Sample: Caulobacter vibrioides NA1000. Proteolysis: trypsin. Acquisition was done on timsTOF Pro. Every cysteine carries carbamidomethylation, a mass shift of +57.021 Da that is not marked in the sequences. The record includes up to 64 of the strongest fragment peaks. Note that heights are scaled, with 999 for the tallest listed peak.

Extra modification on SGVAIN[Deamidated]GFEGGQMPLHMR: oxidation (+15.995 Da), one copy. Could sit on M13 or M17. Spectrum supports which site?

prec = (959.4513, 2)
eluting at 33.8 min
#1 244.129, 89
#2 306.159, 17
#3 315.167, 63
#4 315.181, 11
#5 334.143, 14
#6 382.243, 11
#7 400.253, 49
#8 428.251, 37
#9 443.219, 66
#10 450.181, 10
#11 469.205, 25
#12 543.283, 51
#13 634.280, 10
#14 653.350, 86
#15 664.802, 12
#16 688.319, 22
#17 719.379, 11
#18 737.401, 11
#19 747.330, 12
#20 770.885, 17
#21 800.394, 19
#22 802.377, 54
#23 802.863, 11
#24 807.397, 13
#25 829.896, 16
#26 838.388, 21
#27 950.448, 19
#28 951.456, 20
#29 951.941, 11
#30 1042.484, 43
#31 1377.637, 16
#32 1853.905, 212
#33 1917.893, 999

The modified residue is M13: SGVAIN[Deamidated]GFEGGQM[Oxidation]PLHMR. Looking at y2 at 306.159, y3 at 443.219 and y5 at 653.350, the match is with M13, not with M17.

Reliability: firm
Labelled peaks: y2 at 306.16, y3 at 443.22, y5 at 653.35, y6 at 800.39, y9 at 1042.48, y12(2+) at 688.32, y14(2+) at 802.38, b3 at 244.13, b4 at 315.17, b5 at 428.25, b6 at 543.28, a5 at 400.25, prec-18(2+) at 950.45, prec at 1917.89, int. GFE at 334.14